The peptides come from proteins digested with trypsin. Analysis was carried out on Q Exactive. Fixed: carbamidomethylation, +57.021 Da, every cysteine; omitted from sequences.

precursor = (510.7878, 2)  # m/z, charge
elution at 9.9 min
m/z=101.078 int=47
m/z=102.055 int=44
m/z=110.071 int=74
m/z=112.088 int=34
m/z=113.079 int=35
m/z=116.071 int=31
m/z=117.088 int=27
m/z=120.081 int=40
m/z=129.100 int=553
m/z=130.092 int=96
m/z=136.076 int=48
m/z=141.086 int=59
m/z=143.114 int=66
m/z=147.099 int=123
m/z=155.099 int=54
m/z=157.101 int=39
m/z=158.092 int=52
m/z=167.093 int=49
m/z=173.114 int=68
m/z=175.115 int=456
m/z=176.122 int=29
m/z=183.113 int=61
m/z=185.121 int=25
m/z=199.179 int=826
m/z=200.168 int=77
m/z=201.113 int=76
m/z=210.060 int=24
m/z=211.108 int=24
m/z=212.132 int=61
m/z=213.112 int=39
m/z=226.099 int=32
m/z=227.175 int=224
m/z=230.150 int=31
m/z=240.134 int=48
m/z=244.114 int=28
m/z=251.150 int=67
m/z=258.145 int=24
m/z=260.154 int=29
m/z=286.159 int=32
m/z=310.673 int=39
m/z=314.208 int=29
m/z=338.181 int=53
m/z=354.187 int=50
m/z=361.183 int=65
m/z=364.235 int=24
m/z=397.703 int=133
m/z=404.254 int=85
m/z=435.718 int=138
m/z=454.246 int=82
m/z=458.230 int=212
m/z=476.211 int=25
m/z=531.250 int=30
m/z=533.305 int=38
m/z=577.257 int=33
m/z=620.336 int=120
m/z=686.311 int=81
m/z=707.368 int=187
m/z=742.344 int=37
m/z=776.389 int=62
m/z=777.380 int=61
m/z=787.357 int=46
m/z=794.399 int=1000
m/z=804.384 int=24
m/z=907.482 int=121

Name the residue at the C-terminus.
Arginine (R).

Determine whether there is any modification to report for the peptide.
No.

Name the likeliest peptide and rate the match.
LLSSSETKR (prob. 99%)

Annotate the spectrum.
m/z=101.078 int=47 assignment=?
m/z=102.055 int=44 assignment=Imm-E
m/z=110.071 int=74 assignment=?
m/z=112.088 int=34 assignment=Imm-R-NH3
m/z=113.079 int=35 assignment=?
m/z=116.071 int=31 assignment=?
m/z=117.088 int=27 assignment=?
m/z=120.081 int=40 assignment=?
m/z=129.100 int=553 assignment=?
m/z=130.092 int=96 assignment=?
m/z=136.076 int=48 assignment=?
m/z=141.086 int=59 assignment=?
m/z=143.114 int=66 assignment=?
m/z=147.099 int=123 assignment=?
m/z=155.099 int=54 assignment=?
m/z=157.101 int=39 assignment=?
m/z=158.092 int=52 assignment=y1-NH3
m/z=167.093 int=49 assignment=?
m/z=173.114 int=68 assignment=?
m/z=175.115 int=456 assignment=?
m/z=176.122 int=29 assignment=?
m/z=183.113 int=61 assignment=?
m/z=185.121 int=25 assignment=?
m/z=199.179 int=826 assignment=a2
m/z=200.168 int=77 assignment=?
m/z=201.113 int=76 assignment=?
m/z=210.060 int=24 assignment=?
m/z=211.108 int=24 assignment=?
m/z=212.132 int=61 assignment=?
m/z=213.112 int=39 assignment=?
m/z=226.099 int=32 assignment=?
m/z=227.175 int=224 assignment=b2
m/z=230.150 int=31 assignment=int. TK
m/z=240.134 int=48 assignment=?
m/z=244.114 int=28 assignment=?
m/z=251.150 int=67 assignment=?
m/z=258.145 int=24 assignment=?
m/z=260.154 int=29 assignment=?
m/z=286.159 int=32 assignment=?
m/z=310.673 int=39 assignment=y5++
m/z=314.208 int=29 assignment=b3
m/z=338.181 int=53 assignment=?
m/z=354.187 int=50 assignment=y6++
m/z=361.183 int=65 assignment=?
m/z=364.235 int=24 assignment=?
m/z=397.703 int=133 assignment=y7++
m/z=404.254 int=85 assignment=?
m/z=435.718 int=138 assignment=?
m/z=454.246 int=82 assignment=y8++
m/z=458.230 int=212 assignment=?
m/z=476.211 int=25 assignment=?
m/z=531.250 int=30 assignment=?
m/z=533.305 int=38 assignment=y4
m/z=577.257 int=33 assignment=?
m/z=620.336 int=120 assignment=y5
m/z=686.311 int=81 assignment=?
m/z=707.368 int=187 assignment=y6
m/z=742.344 int=37 assignment=?
m/z=776.389 int=62 assignment=y7-H2O
m/z=777.380 int=61 assignment=y7-NH3
m/z=787.357 int=46 assignment=?
m/z=794.399 int=1000 assignment=y7
m/z=804.384 int=24 assignment=?
m/z=907.482 int=121 assignment=y8

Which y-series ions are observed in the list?
y4, y5, y6, y7 and y8.